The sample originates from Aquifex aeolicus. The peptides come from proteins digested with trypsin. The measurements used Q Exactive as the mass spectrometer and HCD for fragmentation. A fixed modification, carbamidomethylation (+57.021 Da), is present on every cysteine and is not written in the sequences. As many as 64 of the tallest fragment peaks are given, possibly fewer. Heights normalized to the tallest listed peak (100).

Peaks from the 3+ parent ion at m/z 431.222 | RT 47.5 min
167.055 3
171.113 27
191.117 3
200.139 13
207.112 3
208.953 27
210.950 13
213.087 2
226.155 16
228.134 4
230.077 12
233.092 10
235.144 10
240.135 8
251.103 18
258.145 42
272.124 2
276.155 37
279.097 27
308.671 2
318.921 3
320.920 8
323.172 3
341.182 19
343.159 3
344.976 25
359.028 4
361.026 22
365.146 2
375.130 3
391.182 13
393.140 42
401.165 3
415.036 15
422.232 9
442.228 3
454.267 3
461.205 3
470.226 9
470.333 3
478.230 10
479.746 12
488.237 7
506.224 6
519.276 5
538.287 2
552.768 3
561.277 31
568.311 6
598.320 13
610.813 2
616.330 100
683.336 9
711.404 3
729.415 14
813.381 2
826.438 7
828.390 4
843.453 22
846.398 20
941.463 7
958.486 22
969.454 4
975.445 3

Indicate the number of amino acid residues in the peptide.
The peptide is 11 residues long.

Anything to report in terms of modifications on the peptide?
Modifications to report: none.

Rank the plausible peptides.
AVYDNLPKDEK
Reliability: secure

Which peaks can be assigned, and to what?
* 276.16 = y2
* 391.18 = y3
* 519.28 = y4
* 616.33 = y5
* 308.67 = y5^2+
* 729.42 = y6
* 843.45 = y7
* 422.23 = y7^2+
* 958.49 = y8
* 479.75 = y8^2+
* 561.28 = y9^2+
* 610.81 = y10^2+
* 171.11 = b2
* 258.15 = y2-H2O
* 598.32 = y5-H2O
* 711.40 = y6-H2O
* 826.44 = y7-NH3
* 941.46 = y8-NH3
* 552.77 = y9-NH3^2+
* 200.14 = int NL-CO
* 226.16 = int PK
* 228.13 = int NL
* 230.08 = int DN
* 251.10 = int YD-CO
* 279.10 = int YD
* 341.18 = int PKD
* 343.16 = int DNL
* 393.14 = int YDN
* 454.27 = int LPKD
* 470.23 = int PKDE
* 506.22 = int YDNL

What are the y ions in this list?
y2, y3, y4, y5, y6, y7, y8, y9 and y10.

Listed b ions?
b2.

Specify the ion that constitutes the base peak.
Peak at m/z 616.330, assigned y5: the last 5 residues (PKDEK), charge 1+.